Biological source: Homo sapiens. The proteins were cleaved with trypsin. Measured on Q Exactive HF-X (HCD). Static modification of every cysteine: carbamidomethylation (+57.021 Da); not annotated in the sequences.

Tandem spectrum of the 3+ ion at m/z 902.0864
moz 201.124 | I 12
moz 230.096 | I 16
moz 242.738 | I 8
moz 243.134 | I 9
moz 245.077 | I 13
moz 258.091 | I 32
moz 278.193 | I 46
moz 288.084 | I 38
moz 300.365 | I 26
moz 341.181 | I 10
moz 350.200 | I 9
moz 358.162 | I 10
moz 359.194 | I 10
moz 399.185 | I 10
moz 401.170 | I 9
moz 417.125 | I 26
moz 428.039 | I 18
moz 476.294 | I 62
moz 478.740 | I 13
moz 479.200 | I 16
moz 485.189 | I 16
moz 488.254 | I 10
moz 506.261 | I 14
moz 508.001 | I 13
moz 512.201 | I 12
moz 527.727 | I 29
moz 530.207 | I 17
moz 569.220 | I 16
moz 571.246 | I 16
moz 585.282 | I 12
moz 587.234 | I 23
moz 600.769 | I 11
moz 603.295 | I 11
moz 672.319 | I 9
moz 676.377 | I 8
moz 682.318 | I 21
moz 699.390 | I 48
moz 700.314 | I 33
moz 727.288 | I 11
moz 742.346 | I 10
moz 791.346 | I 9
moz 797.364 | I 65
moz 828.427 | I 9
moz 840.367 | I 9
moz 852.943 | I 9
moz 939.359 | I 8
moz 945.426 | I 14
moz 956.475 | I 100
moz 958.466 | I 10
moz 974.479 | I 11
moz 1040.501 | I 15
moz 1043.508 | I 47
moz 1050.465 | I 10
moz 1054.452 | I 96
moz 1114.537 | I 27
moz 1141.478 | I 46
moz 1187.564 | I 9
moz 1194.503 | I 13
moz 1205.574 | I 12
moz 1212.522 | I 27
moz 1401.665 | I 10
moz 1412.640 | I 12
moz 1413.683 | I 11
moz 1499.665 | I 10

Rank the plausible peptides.
  DGDELGISASLFSSLASPCPGS(+79.97)PTPR(+6.02) (confidence 98%)

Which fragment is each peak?
m/z 201.124: internal IS
m/z 230.096: internal PC-CO
m/z 243.134: internal EL
m/z 245.077: internal DE
m/z 258.091: internal PC
m/z 278.193: y2
m/z 288.084: b3
m/z 350.200: y7-H3PO4²⁺
m/z 358.162: internal DEL
m/z 359.194: internal ISAS
m/z 399.185: y7²⁺
m/z 417.125: b4
m/z 476.294: y4
m/z 478.740: y9-H3PO4²⁺
m/z 479.200: y8²⁺
m/z 512.201: b5-H2O
m/z 527.727: y9²⁺
m/z 530.207: b5
m/z 569.220: b6-H2O
m/z 571.246: y10²⁺
m/z 587.234: b6
m/z 672.319: a7
m/z 699.390: y7-H3PO4
m/z 700.314: b7
m/z 797.364: y7
m/z 840.367: b9-H2O
m/z 945.426: b10
m/z 956.475: y9-H3PO4
m/z 1040.501: b11-H2O
m/z 1043.508: y10-H3PO4
m/z 1054.452: y9
m/z 1114.537: y11-H3PO4
m/z 1141.478: y10
m/z 1187.564: b12-H2O
m/z 1194.503: y11-H2O
m/z 1205.574: b12
m/z 1212.522: y11
m/z 1401.665: y14-H3PO4
m/z 1412.640: y13
m/z 1499.665: y14

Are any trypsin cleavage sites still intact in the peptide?
Zero.

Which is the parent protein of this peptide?
Serine/threonine-protein kinase haspin (HASPIN, Q8TF76), residues 158 to 183.